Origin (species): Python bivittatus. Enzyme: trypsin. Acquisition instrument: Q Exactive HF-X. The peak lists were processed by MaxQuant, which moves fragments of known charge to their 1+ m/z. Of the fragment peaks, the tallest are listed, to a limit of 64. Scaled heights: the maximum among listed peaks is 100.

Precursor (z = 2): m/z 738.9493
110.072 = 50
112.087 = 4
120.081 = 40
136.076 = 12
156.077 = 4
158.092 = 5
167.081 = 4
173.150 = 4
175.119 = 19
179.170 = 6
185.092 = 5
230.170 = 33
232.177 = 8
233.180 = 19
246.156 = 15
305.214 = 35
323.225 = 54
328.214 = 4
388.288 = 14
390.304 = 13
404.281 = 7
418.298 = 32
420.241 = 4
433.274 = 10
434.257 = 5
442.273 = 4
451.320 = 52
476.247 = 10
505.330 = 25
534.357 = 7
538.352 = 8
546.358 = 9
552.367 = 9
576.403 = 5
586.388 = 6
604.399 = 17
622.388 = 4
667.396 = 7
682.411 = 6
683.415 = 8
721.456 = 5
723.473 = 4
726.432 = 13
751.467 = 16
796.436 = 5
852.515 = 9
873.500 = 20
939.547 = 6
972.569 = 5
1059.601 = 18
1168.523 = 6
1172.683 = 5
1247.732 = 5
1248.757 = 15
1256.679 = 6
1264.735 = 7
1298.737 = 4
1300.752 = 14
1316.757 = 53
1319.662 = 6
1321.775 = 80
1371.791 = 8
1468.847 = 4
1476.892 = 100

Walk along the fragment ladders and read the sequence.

The precursor m/z of 738.9493 at charge 2+ translates to a neutral mass of 1475.884 Da.

Here is the y series, read from the C-terminus and starting from water plus a proton (19.018):
y1 451.320: +432.302 = K(+304.21)
y2 538.352: +87.032 = S
y4 726.432: +188.080 = a gap, perhaps G + M, or S + T
y5 873.500: +147.068 = F
y6 972.569: +99.069 = V
y7 1059.601: +87.032 = S
Delta mass, final y ion to intact peptide (MH+): 417.29 = L/I with the terminal +304.21

The b series goes from the N-terminus, and its starting value is a proton (1.007):
b1 418.298: +417.291 = L/I with the terminal +304.21
b2 505.330: +87.032 = S
b3 604.399: +99.069 = V
b4 751.467: +147.068 = F
b5 852.515: +101.048 = T
b6 939.547: +87.032 = S
From the last b ion up to MH+ less water: 519.33 = a gap, perhaps K(+304.21) + S

The spectrum matches [+304.2071]-LSVFTSSK[+304.2071], whose calculated mass is 1475.884 Da. These steps cannot tell L from I.

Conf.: confident
Interpreted peaks:
ion	m/z
y1	451.320
y2	538.352
y4	726.432
y5	873.500
y6	972.569
y7	1059.601
b1	418.298
b2	505.330
b3	604.399
b4	751.467
b5	852.515
b6	939.547
b3-H2O	586.388
a1	390.304
a3	576.403
a4	723.473
precursor	1476.892
imm F	120.081
intact tag	305.214